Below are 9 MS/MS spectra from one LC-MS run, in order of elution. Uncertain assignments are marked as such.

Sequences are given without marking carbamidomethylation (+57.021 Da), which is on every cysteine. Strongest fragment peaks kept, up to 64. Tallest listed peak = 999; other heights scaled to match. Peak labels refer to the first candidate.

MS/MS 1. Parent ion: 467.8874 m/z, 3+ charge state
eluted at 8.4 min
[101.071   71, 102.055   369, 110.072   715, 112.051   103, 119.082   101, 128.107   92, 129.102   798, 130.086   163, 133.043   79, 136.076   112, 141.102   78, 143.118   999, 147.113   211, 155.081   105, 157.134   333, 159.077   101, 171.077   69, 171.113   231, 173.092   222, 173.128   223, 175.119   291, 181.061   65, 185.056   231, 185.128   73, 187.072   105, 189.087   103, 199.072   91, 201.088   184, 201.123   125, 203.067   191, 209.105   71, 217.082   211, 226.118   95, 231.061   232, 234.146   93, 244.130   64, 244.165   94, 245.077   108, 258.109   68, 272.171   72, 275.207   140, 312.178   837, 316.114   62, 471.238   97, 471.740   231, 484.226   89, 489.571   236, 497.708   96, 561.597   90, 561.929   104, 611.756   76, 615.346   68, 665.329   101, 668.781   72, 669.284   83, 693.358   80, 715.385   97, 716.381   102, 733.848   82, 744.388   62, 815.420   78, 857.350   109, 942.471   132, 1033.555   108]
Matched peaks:
147.113  y1
244.165  y2
615.346  y6
744.388  y7
815.420  y8
201.088  b2
316.114  b3
129.102  y1-H2O
130.086  y1-NH3
173.092  a2
102.055  immonium E
Assignment: AEDAAEAEDAGKPK (probable, 90%)
Share of listed intensity explained: 21%

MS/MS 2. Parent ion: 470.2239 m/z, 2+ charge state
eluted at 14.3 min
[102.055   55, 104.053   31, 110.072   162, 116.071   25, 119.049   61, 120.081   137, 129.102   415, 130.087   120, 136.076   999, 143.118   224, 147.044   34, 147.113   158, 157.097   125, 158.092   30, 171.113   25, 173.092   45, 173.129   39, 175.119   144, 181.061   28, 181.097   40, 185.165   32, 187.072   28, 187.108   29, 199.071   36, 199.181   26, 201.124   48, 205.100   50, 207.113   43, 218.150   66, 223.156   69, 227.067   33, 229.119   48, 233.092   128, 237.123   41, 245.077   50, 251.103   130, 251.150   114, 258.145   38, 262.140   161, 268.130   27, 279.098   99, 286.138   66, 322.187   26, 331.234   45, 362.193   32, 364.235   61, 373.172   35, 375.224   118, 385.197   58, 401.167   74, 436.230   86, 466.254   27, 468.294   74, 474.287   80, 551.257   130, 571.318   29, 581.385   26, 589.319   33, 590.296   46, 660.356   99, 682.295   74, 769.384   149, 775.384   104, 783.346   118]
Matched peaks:
175.119  y1
322.187  y2
436.230  y3
551.257  y4
682.295  y5
783.346  y6
157.097  b2
258.145  b3
158.092  y1-NH3
129.102  a2
104.053  immonium M
120.081  immonium F
Assignment: GVTMDNFR (probable, 90%)
Share of listed intensity explained: 23%

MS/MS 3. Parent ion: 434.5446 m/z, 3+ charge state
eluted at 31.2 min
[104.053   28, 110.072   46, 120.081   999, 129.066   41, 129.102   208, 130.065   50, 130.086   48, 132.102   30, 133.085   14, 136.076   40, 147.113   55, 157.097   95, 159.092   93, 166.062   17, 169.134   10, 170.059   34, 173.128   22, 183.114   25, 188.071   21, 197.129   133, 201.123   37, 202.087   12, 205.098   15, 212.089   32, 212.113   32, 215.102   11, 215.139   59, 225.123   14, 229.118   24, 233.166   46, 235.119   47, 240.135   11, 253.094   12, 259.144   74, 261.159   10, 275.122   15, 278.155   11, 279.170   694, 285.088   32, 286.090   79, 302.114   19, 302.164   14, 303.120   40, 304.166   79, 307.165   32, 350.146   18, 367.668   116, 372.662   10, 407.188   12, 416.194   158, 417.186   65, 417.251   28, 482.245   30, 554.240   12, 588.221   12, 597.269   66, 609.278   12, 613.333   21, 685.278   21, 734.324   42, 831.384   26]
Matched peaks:
147.113  y1
278.155  y2
482.245  y4
597.269  y5
734.324  y6
367.668  y6(2+)
831.384  y7
416.194  y7(2+)
129.102  y1-H2O
130.086  y1-NH3
407.188  y7-H2O(2+)
225.123  b2-H2O
215.139  a2
201.123  int. LD-CO
205.098  int. FG
229.118  int. LD
235.119  int. PH
253.094  int. HD
350.146  int. DPH
685.278  int. PHDFGM
104.053  immonium M
110.072  immonium H
120.081  immonium F
Assignment: EILDPHDFGMK (confident, 99%)
Share of listed intensity explained: 51%

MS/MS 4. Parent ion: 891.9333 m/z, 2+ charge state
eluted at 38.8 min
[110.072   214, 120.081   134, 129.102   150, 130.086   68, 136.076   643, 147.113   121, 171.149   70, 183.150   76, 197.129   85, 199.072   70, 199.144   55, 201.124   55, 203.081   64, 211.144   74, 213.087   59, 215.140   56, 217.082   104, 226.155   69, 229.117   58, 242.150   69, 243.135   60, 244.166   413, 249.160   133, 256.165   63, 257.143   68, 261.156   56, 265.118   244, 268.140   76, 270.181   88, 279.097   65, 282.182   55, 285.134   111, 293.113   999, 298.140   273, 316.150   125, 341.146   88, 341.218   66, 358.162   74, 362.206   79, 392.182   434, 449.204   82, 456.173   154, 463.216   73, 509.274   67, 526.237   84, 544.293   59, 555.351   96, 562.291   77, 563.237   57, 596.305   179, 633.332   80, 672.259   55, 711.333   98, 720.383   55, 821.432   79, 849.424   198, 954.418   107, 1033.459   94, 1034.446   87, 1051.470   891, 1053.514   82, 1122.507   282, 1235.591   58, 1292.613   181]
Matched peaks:
147.113  y1
261.156  y2
362.206  y3
509.274  y4
596.305  y5
711.333  y6
449.204  y8(2+)
954.418  y9
1051.470  y10
526.237  y10(2+)
1122.507  y11
1235.591  y12
1292.613  y13
293.113  b2
392.182  b3
129.102  y1-H2O
130.086  y1-NH3
1033.459  y10-H2O
1034.446  y10-NH3
265.118  a2
171.149  int. VV-CO
199.144  int. VV
201.124  int. EV-CO
229.117  int. EV
242.150  int. GLA
256.165  int. VVG
270.181  int. VGL
282.182  int. LAP
341.146  int. PGGE
341.218  int. VGLA
456.173  int. PGGED
120.081  immonium F
136.076  immonium Y
Assignment: YEVVGLAPGGEDSFTNK (confident, 99%)
Share of listed intensity explained: 65%

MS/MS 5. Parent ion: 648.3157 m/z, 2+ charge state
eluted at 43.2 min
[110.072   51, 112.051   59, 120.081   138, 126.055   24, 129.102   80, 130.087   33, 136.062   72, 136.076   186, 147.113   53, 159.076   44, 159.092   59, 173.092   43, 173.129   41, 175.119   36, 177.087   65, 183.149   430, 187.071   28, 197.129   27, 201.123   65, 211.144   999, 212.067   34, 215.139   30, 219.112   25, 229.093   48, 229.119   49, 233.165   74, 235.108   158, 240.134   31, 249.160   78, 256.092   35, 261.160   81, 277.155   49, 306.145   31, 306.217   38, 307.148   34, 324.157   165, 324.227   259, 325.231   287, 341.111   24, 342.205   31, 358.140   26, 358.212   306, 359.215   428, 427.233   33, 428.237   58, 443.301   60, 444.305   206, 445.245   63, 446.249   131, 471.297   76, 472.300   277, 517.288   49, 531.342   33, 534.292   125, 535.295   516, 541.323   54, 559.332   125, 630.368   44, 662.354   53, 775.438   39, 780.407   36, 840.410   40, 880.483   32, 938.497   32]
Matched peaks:
147.113  y1
662.354  y5
775.438  y6
938.497  y7
229.093  b2
358.140  b3
129.102  y1-H2O
130.087  y1-NH3
212.067  b2-NH3
341.111  b3-NH3
136.076  immonium Y
159.092  immonium W
Assignment: NNEYISWLEK (likely, 70%)

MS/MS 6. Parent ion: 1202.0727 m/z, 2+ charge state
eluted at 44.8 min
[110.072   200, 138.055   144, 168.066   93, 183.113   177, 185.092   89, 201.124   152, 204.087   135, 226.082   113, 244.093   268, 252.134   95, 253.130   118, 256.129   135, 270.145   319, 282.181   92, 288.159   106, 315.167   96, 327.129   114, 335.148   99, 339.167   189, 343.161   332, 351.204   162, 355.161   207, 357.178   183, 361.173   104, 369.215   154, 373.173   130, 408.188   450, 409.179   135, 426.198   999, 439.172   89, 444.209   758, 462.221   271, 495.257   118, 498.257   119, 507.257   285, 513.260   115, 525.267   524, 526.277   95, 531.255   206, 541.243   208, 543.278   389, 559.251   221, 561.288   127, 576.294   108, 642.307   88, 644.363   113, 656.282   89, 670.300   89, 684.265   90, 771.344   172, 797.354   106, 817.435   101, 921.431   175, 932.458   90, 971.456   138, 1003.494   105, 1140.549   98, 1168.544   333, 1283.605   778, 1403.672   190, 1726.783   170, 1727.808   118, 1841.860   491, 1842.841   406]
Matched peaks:
335.148  y2
576.294  y4
817.435  y6
932.458  y7
1003.494  y8
1403.672  y12
282.181  b3-H2O
Assignment: VLSGNSVEDVSQNAADLQQICR (likely, 80%)

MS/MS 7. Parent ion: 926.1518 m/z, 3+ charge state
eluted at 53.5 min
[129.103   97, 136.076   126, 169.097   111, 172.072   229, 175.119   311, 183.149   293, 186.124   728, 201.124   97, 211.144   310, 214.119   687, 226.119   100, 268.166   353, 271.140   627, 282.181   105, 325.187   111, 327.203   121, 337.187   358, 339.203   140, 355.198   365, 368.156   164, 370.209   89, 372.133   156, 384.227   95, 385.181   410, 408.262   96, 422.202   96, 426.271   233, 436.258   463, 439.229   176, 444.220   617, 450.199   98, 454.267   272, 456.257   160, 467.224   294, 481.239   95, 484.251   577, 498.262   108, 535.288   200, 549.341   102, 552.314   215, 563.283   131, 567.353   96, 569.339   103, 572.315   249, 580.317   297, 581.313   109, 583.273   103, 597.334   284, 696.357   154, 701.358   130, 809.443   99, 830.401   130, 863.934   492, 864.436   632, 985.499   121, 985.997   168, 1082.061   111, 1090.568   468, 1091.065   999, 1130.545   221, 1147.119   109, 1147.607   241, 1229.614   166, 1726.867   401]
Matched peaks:
175.119  y1
444.220  y4
572.315  y5
701.358  y6
830.401  y7
1130.545  y10
1229.614  y11
1726.867  y16
863.934  y16(2+)
985.499  y19(2+)
1090.568  y21(2+)
214.119  b2
271.140  b3
385.181  b4
484.251  b5
597.334  b6
368.156  b4-NH3
467.224  b5-NH3
186.124  a2
456.257  a5
569.339  a6
172.072  int. GN
183.149  int. LP-CO
211.144  int. LP
268.166  int. PLG
327.203  int. NVL
337.187  int. EKP-H2O
355.198  int. EKP
370.209  int. VGNV
384.227  int. GNVL
454.267  int. PLGSV
864.436  y16(2+)+i
985.997  y19(2+)+i
1091.065  y21(2+)+i
Assignment: NVGNVLPLGSVPEGTIVSNVEEKPGDR (confident, 99%)
Share of listed intensity explained: 73%

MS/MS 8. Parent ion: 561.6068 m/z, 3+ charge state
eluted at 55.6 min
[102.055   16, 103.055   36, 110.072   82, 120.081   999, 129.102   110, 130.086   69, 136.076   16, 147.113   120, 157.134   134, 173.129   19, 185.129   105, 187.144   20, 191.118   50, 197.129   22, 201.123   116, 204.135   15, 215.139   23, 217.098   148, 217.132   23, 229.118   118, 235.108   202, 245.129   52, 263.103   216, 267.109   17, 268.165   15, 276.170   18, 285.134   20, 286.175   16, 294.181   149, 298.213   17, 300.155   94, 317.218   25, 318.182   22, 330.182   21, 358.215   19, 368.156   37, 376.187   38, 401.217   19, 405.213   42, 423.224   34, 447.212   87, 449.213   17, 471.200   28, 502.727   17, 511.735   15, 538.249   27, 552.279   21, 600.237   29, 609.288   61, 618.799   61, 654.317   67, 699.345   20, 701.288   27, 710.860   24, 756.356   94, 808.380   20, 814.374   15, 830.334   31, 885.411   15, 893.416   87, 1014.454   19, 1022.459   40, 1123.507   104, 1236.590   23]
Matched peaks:
147.113  y1
294.181  y2
423.224  y3
538.249  y4
609.288  y5
756.356  y6
893.416  y7
447.212  y7(2+)
1022.459  y8
511.735  y8(2+)
1123.507  y9
1236.590  y10
618.799  y10(2+)
654.317  y11(2+)
710.860  y12(2+)
263.103  b2
376.187  b3
129.102  y1-H2O
130.086  y1-NH3
276.170  y2-H2O
405.213  y3-H2O
502.727  y8-H2O(2+)
235.108  a2
157.134  int. LA-CO
185.129  int. LA
187.144  int. IT-CO
197.129  int. IT-H2O
201.123  int. DL-CO
215.139  int. IT
229.118  int. DL
267.109  int. EH
268.165  int. AIT-H2O
285.134  int. HF
286.175  int. AIT
298.213  int. LAI
300.155  int. DLA
368.156  int. TEH
471.200  int. HFAD
102.055  immonium E
110.072  immonium H
120.081  immonium F
Assignment: FDLAITEHFADEFK (confident, 99%)
Share of listed intensity explained: 84%

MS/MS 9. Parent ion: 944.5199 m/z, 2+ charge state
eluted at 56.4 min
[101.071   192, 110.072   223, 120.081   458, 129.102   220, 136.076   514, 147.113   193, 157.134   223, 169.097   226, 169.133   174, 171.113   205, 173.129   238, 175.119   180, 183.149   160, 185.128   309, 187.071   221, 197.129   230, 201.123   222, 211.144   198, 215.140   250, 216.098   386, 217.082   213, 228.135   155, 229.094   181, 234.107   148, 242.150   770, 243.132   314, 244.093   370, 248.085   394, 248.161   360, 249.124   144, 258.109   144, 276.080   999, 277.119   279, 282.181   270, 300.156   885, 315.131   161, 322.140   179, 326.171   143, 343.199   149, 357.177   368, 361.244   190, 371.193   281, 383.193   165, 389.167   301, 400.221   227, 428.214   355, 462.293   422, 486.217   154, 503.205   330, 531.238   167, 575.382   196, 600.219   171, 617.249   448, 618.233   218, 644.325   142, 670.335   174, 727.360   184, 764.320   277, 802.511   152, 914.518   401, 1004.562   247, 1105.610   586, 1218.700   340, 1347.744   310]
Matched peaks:
147.113  y1
248.161  y2
361.244  y3
462.293  y4
575.382  y5
802.511  y7
1004.562  y9
1105.610  y10
1218.700  y11
1347.744  y12
185.128  b2
300.156  b3
371.193  b4
428.214  b5
670.335  b7
129.102  y1-H2O
157.134  a2
343.199  a4
400.221  a5
242.150  int. AGL
244.093  int. DAG
258.109  int. ADA
315.131  int. ADAG
357.177  int. DAGL
Assignment: LADAGLEITSDNLLTITK (confident, 99%)
Share of listed intensity explained: 42%

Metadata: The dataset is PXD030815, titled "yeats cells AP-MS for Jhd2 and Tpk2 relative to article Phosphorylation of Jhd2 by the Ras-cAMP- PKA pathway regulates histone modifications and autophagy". Organism: Saccharomyces cerevisiae. The study asks how glucose availability, via the Ras-cAMP-PKA pathway, regulates histone H3K4 trimethylation through phosphorylation of the demethylase Jhd2 by the PKA subunit Tpk2. Affinity purification-mass spectrometry of tagged Jhd2 and Tpk2 from yeast was used to find interacting proteins and to map Jhd2 phosphorylation sites (S321, S340). Yeast grown in YPD to OD600 1.0; bead-beater lysis; anti-FLAG or IgG bead pull-down of tagged bait; on-bead reduction, alkylation, trypsin digestion; C18 desalting; nanoLC (PepMap C18, 70 min gradient) on Q Exactive HF, DDA; Proteome Discoverer search with phosphosites. Experimental condition: material: affinity-purified protein complexes from cell lysate; medium: YPD rich medium; time: grown to OD600 1.0; extract: anti-FLAG or IgG bead affinity purification, on-bead trypsin digest. enzyme=trypsin. The measurements used Q Exactive HF as the mass spectrometer and HCD for fragmentation.